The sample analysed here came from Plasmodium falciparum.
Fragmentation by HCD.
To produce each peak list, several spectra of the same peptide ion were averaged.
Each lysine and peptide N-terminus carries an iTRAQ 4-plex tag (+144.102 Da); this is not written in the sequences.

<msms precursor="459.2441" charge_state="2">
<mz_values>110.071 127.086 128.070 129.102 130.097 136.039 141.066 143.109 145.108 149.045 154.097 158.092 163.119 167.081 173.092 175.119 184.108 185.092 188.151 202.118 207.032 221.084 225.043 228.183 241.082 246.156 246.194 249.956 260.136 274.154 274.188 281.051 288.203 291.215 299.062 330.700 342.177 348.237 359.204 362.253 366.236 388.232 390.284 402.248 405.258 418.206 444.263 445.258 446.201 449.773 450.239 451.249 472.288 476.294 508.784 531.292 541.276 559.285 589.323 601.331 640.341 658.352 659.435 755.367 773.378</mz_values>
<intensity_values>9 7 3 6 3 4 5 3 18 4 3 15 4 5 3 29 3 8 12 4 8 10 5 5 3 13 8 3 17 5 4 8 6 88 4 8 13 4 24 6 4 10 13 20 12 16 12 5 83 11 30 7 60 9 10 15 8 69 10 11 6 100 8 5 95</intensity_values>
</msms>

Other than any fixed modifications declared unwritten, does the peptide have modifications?
No modification to report.

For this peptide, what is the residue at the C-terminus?
R (arginine).

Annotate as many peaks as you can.
175.119	y1
359.204	y3
472.288	y4
601.331	y5
658.352	y6
260.136	b1
446.201	b3
559.285	b4
158.092	y1-17
342.177	y3-17
640.341	y6-18
541.276	b4-18
418.206	a3
531.292	a4
450.239	p-18(2+)
167.081	int PS-18
185.092	int PS
145.108	whole tag

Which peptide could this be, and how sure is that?
DGELPSR (secure, 98%)

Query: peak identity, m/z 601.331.
m/z 601.331, ion y5, the last 5 residues (ELPSR), charge 1+.

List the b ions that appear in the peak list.
b1, b3 and b4.